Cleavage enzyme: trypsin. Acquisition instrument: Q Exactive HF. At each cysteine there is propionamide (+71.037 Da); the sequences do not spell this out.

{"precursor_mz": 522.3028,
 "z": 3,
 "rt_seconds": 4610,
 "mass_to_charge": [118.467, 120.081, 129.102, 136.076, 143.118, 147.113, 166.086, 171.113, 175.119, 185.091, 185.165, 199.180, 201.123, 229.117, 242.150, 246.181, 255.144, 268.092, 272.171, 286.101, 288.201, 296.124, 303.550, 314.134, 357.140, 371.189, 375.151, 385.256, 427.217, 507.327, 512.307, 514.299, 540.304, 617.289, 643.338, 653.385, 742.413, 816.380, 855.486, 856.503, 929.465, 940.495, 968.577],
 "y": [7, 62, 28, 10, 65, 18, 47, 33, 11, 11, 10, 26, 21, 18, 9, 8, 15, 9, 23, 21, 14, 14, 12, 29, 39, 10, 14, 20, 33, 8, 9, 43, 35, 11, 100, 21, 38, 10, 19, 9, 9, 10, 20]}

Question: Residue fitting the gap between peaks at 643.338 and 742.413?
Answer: The distance between the peaks is 99.075, which fits the residue mass of valine (V), 99.068.

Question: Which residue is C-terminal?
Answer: Arginine, R.

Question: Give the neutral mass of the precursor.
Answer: 1563.887 Da, which is the difference m/z − 1.00728 multiplied by 3.

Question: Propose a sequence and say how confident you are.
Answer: AVPSELLLVEEIPR
P(correct): 99%

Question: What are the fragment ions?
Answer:
  175.119 y1
  272.171 y2
  385.256 y3
  514.299 y4
  643.338 y5
  742.413 y6
  855.486 y7
  968.577 y8
  171.113 b2
  255.144 y2-NH3
  143.118 a2
  296.124 internal-PSE-H2O
  314.134 internal-PSE
  427.217 internal-PSEL
  540.304 internal-PSELL
  653.385 internal-PSELLL